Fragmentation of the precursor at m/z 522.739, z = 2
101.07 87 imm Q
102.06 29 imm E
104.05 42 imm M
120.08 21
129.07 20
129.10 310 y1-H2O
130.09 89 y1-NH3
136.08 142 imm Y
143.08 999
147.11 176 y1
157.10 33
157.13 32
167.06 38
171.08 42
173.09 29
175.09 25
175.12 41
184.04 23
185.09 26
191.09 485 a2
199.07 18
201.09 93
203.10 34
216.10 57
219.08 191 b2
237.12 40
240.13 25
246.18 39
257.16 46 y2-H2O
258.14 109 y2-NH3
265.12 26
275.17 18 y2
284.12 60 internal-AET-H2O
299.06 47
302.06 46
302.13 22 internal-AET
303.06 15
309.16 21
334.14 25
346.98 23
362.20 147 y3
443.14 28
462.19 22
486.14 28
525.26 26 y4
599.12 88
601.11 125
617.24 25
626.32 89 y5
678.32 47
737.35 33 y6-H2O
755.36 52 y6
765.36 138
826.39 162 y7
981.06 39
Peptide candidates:
* SMAETYSQK - almost certain, 99%
Calculated monoisotopic mass: 1043.4594 Da | Share of listed intensity explained: 49% | Measured neutral mass: 1043.463 Da

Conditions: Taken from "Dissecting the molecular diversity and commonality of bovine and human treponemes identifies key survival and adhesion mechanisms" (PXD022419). Sample details: material: cell pellet. Digestion of the proteins employed trypsin. Instrument | Q Exactive.